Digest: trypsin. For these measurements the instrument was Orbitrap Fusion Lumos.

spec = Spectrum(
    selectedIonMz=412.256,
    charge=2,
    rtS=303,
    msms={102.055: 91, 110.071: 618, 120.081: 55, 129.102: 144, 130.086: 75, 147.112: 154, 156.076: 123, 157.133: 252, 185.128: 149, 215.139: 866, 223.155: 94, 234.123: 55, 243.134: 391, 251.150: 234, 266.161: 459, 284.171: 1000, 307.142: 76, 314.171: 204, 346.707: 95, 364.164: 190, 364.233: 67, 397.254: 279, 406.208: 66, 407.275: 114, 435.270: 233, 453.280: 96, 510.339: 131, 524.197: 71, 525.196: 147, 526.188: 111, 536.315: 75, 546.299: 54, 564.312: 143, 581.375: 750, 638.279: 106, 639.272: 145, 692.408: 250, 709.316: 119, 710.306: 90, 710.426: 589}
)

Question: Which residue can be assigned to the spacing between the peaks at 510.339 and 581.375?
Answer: Delta = 71.036; match: alanine (A) (residue mass 71.037).

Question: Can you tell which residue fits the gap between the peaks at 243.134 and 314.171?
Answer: Measured gap 71.037 versus residue mass 71.037: a match to alanine (A).

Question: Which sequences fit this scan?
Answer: IEALLHK 99%

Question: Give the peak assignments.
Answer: 102.055 imm. E; 110.071 imm. H; 129.102 y1-H2O; 130.086 y1-NH3; 147.112 y1; 157.133 AL-CO internal; 185.128 AL internal; 215.139 a2; 223.155 LH-CO internal; 243.134 b2; 251.150 LH internal; 266.161 y2-H2O; 284.171 y2; 314.171 b3; 346.707 y6-H2O^2; 364.233 LLH internal; 397.254 y3; 435.270 ALLH internal; 510.339 y4; 581.375 y5; 692.408 y6-H2O

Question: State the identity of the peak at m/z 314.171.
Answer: The ion b3 accounts for m/z 314.171: the first 3 residues (IEA), charge 1+.

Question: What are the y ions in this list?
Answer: y1, y2, y3, y4 and y5.

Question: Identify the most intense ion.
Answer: The annotation at m/z 284.171 is y2, which stands for the last 2 residues (HK), charge 1+.

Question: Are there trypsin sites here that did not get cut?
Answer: Zero.